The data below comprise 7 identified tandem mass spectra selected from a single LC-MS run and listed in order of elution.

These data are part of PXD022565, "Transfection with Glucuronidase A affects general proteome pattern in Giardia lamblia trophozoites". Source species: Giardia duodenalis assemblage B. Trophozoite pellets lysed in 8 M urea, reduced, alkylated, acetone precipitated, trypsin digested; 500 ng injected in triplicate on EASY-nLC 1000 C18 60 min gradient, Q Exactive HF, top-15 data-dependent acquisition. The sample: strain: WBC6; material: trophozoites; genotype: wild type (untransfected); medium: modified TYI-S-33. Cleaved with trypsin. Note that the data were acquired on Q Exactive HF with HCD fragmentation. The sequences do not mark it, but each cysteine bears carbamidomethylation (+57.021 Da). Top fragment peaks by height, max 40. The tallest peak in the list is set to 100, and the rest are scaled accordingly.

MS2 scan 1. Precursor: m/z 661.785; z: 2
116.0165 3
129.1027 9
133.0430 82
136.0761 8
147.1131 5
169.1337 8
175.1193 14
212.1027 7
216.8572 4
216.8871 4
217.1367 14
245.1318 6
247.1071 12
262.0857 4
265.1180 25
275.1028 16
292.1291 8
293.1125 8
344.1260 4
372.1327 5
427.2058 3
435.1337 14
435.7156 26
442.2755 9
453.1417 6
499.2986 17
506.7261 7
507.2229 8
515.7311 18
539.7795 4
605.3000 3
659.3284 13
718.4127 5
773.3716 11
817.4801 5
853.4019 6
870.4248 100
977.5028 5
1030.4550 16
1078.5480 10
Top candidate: EYCPNCGPGIR
Estimated confidence: 99%
Other possibilities: none close
Modifications: only the fixed ones
Molecular formula: C54H83N17O18S2
Share of listed intensity explained: 78%
Cleavages seen: 7 of 10
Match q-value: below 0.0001
Interpreted peaks: 133.0430 Imm-C(cam) | 136.0761 Imm-Y | 175.1193 y1 | 212.1027 int(PN) | 265.1180 a2 | 275.1028 b2-H2O | 293.1125 b2 | 372.1327 int(CPN) | 427.2058 y8-NH3++ | 435.1337 b3-H2O | 435.7156 y8++ | 442.2755 y4 | 453.1417 b3 | 499.2986 y5 | 507.2229 y9-NH3++ | 515.7311 y9++ | 659.3284 y6 | 773.3716 y7 | 853.4019 y8-NH3 | 870.4248 y8 | 1030.4550 y9

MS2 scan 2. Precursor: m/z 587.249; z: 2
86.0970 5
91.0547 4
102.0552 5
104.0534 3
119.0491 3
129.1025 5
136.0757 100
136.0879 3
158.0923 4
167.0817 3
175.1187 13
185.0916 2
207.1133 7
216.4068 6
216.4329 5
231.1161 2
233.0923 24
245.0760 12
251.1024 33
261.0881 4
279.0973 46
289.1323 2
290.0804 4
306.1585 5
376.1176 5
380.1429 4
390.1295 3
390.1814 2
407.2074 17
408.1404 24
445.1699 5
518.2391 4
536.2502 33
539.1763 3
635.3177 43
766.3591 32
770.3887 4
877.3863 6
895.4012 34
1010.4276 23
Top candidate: YDEMVETMR
Estimated confidence: 99%
Other possibilities: none close
Modifications: none
Molecular formula: C48H76N12O18S2
Share of listed intensity explained: 86%
Cleavages seen: 8 of 8
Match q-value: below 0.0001
Interpreted peaks: 102.0552 Imm-E | 104.0534 Imm-M | 136.0757 Imm-Y | 158.0923 y1-NH3 | 175.1187 y1 | 231.1161 int(MV) | 245.0760 int(DE) | 251.1024 a2 | 261.0881 b2-H2O | 279.0973 b2 | 289.1323 y2-NH3 | 306.1585 y2 | 376.1176 int(DEM) | 380.1429 a3 | 390.1295 b3-H2O | 390.1814 y3-NH3 | 407.2074 y3 | 408.1404 b3 | 518.2391 y4-H2O | 536.2502 y4 | 539.1763 b4 | 635.3177 y5 | 766.3591 y6 | 877.3863 y7-H2O | 895.4012 y7 | 1010.4276 y8

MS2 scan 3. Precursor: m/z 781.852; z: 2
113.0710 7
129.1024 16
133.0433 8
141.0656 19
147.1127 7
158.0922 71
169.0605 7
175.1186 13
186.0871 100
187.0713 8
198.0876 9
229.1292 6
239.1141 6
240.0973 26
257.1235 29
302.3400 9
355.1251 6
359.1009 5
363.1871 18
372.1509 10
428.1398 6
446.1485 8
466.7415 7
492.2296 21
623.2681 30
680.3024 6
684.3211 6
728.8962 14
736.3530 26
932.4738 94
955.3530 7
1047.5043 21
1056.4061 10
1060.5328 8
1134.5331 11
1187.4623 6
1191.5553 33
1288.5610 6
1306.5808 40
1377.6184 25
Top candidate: NAADGSDPVLMESEK
Estimated confidence: 99%
Other possibilities: none close
Modifications: none
Molecular formula: C63H103N17O27S
Share of listed intensity explained: 83%
Cleavages seen: 11 of 14
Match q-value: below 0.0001
Interpreted peaks: 129.1024 y1-H2O | 147.1127 y1 | 158.0922 a2 | 169.0605 b2-NH3 | 186.0871 b2 | 187.0713 int(AD) | 229.1292 a3 | 239.1141 b3-H2O | 240.0973 b3-NH3 | 257.1235 b3 | 355.1251 b4-NH3 | 363.1871 y3 | 372.1509 b4 | 466.7415 y8++ | 492.2296 y4 | 623.2681 y5 | 680.3024 y13-H2O++ | 736.3530 y6 | 932.4738 y8 | 1047.5043 y9 | 1134.5331 y10 | 1191.5553 y11 | 1288.5610 y12-H2O | 1306.5808 y12 | 1377.6184 y13

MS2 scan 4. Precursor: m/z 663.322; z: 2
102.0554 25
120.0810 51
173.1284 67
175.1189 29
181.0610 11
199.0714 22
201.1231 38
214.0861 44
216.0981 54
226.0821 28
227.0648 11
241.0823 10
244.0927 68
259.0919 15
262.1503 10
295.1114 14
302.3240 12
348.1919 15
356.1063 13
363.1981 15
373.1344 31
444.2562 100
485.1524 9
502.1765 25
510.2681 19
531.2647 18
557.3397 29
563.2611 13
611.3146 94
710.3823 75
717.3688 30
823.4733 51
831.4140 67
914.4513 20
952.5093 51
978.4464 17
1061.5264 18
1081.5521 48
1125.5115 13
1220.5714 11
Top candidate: SIFM[+15.9949]NCLPATR
Estimated confidence: 99%
Other possibilities: none close
Modifications: oxidation on M4
Molecular formula: C56H92N16O17S2
Share of listed intensity explained: 39%
Cleavages seen: 7 of 10
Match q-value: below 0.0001
Interpreted peaks: 120.0810 Imm-F | 173.1284 a2 | 175.1189 y1 | 201.1231 b2 | 348.1919 b3 | 444.2562 y4 | 531.2647 y9-CH4SO++ | 557.3397 y5 | 563.2611 y9++ | 717.3688 y6 | 831.4140 y7 | 914.4513 y8-CH4SO | 978.4464 y8 | 1125.5115 y9
Likely interfering peptide: NEEELVTFTSR (2+, m/z 662.82): 244.0927 b2 | 262.1503 y2 | 363.1981 y3 | 373.1344 b3 | 502.1765 b4 | 510.2681 y4 | 611.3146 y5 | 710.3823 y6 | 952.5093 y8 | 1081.5521 y9

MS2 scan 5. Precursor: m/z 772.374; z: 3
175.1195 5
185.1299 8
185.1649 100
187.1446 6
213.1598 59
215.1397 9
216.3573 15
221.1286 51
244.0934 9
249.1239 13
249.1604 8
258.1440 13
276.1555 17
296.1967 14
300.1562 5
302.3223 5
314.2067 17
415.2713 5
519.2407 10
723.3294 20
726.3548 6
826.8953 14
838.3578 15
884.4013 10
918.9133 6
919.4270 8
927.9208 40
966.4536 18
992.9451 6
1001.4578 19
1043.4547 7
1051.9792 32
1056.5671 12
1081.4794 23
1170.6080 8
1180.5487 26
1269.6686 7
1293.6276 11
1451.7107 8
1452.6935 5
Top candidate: VLTFSDSNGTIVDKDGFNEEK
Estimated confidence: 99%
Other possibilities: none close
Modifications: none
Molecular formula: C100H155N25O38
Share of listed intensity explained: 85%
Cleavages seen: 14 of 20
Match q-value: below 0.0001
Interpreted peaks: 185.1649 a2 | 187.1446 int(LT-CO) | 213.1598 b2 | 215.1397 int(LT) | 221.1286 int(TF-CO) | 244.0934 int(NE) | 249.1239 int(TF) | 258.1440 y2-H2O | 276.1555 y2 | 296.1967 b3-H2O | 314.2067 b3 | 519.2407 y4 | 723.3294 y6 | 726.3548 y13++ | 826.8953 y15++ | 838.3578 y7 | 884.4013 y16++ | 918.9133 y17-H2O++ | 927.9208 y17++ | 966.4536 y8 | 992.9451 y18-NH3++ | 1001.4578 y18++ | 1051.9792 y19++ | 1081.4794 y9 | 1180.5487 y10 | 1293.6276 y11 | 1451.7107 y13

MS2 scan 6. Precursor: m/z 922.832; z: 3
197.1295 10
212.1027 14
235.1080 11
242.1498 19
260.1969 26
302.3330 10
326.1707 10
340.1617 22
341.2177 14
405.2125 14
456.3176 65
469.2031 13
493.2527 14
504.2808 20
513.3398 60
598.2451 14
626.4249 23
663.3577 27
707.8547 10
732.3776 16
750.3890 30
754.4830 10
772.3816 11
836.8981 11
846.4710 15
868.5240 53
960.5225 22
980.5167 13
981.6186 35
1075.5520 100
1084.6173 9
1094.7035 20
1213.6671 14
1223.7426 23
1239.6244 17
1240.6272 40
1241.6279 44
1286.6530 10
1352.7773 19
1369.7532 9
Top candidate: VGQAHGISPLDPNQEELLNQLGPVLK
Estimated confidence: 99%
Other possibilities: none close
Modifications: none
Molecular formula: C122H200N34O39
Share of listed intensity explained: 78%
Cleavages seen: 16 of 25
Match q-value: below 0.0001
Interpreted peaks: 197.1295 int(PV) | 212.1027 int(PN) | 242.1498 int(QL) | 260.1969 y2 | 326.1707 int(PLD) | 340.1617 int(PNQ) | 341.2177 int(LLN) | 456.3176 y4 | 469.2031 int(PNQE) | 493.2527 b5 | 513.3398 y5 | 598.2451 int(PNQEE) | 626.4249 y6 | 663.3577 b7 | 707.8547 b14++ | 732.3776 b8-H2O | 750.3890 b8 | 754.4830 y7 | 772.3816 b15++ | 836.8981 b16++ | 846.4710 y15++ | 868.5240 y8 | 960.5225 b10 | 981.6186 y9 | 1075.5520 b11 | 1094.7035 y10 | 1223.7426 y11 | 1286.6530 b13 | 1352.7773 y12

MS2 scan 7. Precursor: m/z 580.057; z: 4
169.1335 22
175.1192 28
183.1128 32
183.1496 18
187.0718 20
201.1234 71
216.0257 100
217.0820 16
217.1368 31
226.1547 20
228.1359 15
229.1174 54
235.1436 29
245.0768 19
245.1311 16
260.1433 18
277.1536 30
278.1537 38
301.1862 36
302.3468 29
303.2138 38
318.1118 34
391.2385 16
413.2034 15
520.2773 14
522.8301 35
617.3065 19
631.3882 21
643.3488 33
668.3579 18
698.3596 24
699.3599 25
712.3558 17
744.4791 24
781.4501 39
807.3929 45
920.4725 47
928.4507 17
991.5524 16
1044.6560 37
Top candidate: LDLPKDVLDEMKLSEAELMK
Estimated confidence: 90%
Other possibilities: none close
Modifications: none
Molecular formula: C101H173N23O34S2
Share of listed intensity explained: 35%
Cleavages seen: 8 of 19
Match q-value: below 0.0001
Interpreted peaks: 201.1234 a2 | 229.1174 b2 | 260.1433 y2-H2O | 278.1537 y2 | 391.2385 y3 | 520.2773 y4 | 668.3579 int(PKDVLD) | 699.3599 b12++ | 712.3558 y12++ | 781.4501 b7 | 807.3929 y7 | 920.4725 y8 | 991.5524 b9-H2O